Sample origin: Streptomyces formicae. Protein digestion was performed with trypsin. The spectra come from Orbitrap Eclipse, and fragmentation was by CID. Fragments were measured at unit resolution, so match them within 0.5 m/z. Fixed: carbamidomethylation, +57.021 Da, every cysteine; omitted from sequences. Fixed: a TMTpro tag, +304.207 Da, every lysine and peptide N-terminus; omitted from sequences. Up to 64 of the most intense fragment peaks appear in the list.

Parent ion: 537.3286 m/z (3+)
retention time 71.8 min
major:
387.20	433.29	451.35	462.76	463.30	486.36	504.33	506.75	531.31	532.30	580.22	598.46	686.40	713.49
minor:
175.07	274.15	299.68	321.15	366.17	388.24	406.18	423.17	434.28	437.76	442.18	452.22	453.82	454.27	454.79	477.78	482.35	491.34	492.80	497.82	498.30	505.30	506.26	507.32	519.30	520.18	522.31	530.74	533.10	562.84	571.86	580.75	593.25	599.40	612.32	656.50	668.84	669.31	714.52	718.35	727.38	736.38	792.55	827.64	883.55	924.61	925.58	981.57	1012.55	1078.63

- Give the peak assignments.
  532.30 (b3); 462.76 (y9^2); 433.29 (b2); 531.31 (precursor-H2O^3); 504.33 (a3); 506.75 (b9^2); 713.49 (y7); 686.40 (b5); 486.36 (y4); 387.20 (y3); 656.50 (y6); 612.32 (b11^2); 599.40 (y5); 491.34 (y10^2); 434.28 (b2+i); 924.61 (y9); 827.64 (y8); 981.57 (y10); 477.78 (b8^2); 274.15 (y2); 562.84 (b10^2); 668.84 (b12^2); 175.07 (y1); 714.52 (y7+i); 388.24 (y3+i); 925.58 (y9+i); 718.35 (b13^2); 1078.63 (y11)

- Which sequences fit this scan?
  {"GAVPGPNGGLVLVR": "99%"}

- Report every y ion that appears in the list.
  y1, y2, y3, y4, y5, y6, y7, y8, y9, y10 and y11.